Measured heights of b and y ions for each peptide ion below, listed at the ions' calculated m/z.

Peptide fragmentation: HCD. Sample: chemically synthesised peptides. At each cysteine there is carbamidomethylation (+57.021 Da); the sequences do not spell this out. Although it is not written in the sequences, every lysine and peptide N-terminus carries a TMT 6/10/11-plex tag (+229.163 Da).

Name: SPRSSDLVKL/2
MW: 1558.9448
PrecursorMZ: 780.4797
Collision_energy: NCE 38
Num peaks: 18
317.202 280 b1
430.227 70 b6^2+
486.769 30 b7^2+
489.360 330 y2
536.303 50 b8^2+
570.356 90 b3
588.428 220 y3
622.382 270 y9^2+
657.388 70 b4
701.512 599 y4
714.932 480 b9^2+
816.539 60 y5
859.447 999 b6
903.571 80 y6
972.531 90 b7
990.603 130 y7
1071.600 110 b8
1243.757 50 y9

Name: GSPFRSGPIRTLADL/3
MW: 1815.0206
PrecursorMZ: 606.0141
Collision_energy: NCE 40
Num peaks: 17
132.102 300 y1
247.129 280 y2
287.192 120 b1
318.166 30 y3
374.224 999 b2
387.727 300 b5^2+
431.250 60 y4
459.753 410 b7^2+
508.280 80 b8^2+
564.822 300 b9^2+
618.345 300 b4
688.399 80 y6
785.457 70 b13^2+
801.483 40 y7
898.536 90 y8
955.557 130 y9
1042.589 220 y10

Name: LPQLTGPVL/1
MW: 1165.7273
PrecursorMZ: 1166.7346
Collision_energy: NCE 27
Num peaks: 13
328.223 20 y3
343.254 380 b1
385.245 20 y4
440.307 20 b2
486.292 70 y5
568.366 190 b3
599.376 60 y6
681.450 460 b4
782.497 549 b5
824.488 999 y8
839.519 370 b6
936.572 20 b7
1035.640 280 b8

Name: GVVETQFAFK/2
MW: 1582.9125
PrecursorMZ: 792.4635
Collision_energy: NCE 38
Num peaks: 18
287.192 549 b1
376.276 849 y1
386.260 999 b2
485.328 599 b3
523.344 679 y2
594.381 589 y3
614.371 779 b4
715.419 370 b5
741.450 460 y4
843.477 609 b6
869.508 160 y5
970.556 320 y6
990.546 400 b7
1061.583 340 b8
1099.599 250 y7
1198.667 200 y8
1208.651 160 b9
1297.735 40 y9